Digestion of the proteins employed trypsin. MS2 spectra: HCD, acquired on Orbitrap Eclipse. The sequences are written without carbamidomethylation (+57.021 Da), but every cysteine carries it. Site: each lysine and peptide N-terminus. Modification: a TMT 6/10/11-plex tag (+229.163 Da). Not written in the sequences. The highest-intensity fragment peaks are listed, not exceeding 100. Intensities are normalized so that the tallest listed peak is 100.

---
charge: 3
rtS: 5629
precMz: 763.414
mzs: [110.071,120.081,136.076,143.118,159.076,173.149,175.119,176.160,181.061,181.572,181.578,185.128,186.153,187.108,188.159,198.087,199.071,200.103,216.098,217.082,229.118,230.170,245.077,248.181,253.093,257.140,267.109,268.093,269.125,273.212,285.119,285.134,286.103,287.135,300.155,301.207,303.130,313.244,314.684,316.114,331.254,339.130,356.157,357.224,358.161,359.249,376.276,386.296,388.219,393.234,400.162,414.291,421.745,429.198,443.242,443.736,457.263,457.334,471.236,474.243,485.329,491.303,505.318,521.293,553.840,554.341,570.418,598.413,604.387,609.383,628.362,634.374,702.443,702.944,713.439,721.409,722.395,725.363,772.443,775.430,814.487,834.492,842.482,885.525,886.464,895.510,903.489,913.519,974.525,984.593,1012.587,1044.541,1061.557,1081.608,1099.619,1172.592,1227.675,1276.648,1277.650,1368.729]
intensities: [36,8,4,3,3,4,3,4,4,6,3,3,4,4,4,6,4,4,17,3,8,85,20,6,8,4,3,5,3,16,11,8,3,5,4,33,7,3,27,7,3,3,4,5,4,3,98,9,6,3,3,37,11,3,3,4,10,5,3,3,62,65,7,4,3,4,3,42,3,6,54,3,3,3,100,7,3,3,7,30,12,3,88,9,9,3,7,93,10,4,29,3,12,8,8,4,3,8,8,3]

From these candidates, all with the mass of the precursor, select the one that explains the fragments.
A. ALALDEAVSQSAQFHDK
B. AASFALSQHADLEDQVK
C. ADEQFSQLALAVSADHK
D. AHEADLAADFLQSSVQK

Option A, ALALDEAVSQSAQFHDK.

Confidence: 0.99
Peak labels:
| m/z | ion |
|---|---|
| 376.276 | y1 |
| 491.303 | y2 |
| 628.362 | y3 |
| 314.684 | y3²⁺ |
| 775.430 | y4 |
| 388.219 | y4²⁺ |
| 903.489 | y5 |
| 974.525 | y6 |
| 1061.557 | y7 |
| 1276.648 | y9 |
| 301.207 | b1 |
| 414.291 | b2 |
| 485.329 | b3 |
| 598.413 | b4 |
| 713.439 | b5 |
| 842.482 | b6 |
| 913.519 | b7 |
| 1012.587 | b8 |
| 1099.619 | b9 |
| 1227.675 | b10 |
| 359.249 | y1-NH3 |
| 886.464 | y5-NH3 |
| 443.242 | y5-H2O²⁺ |
| 443.736 | y5-NH3²⁺ |
| 1044.541 | y7-NH3 |
| 1172.592 | y8-NH3 |
| 895.510 | b7-H2O |
| 1081.608 | b9-H2O |
| 1368.729 | b12-NH3 |
| 273.212 | a1 |
| 386.296 | a2 |
| 457.334 | a3 |
| 570.418 | a4 |
| 814.487 | a6 |
| 885.525 | a7 |
| 984.593 | a8 |
| 159.076 | SA internal |
| 185.128 | LA internal |
| 187.108 | VS internal |
| 198.087 | SQ-H2O internal |
| 200.103 | AQ internal |
| 216.098 | SQ internal |
| 217.082 | DE-CO internal |
| 229.118 | LD internal |
| 245.077 | DE internal |
| 253.093 | HD internal |
| 257.140 | FH-CO internal |
| 269.125 | QSA-H2O internal |
| 285.119 | SQS-H2O internal |
| 285.134 | FH internal |
| 287.135 | QSA internal |
| 300.155 | ALD internal |
| 303.130 | SQS internal |
| 316.114 | DEA internal |
| 358.161 | LDE internal |
| 400.162 | FHD internal |
| 429.198 | ALDE internal |
| 110.071 | immonium H |
| 120.081 | immonium F |
| 230.170 | tag ion |
| 1277.650 | y9 13C |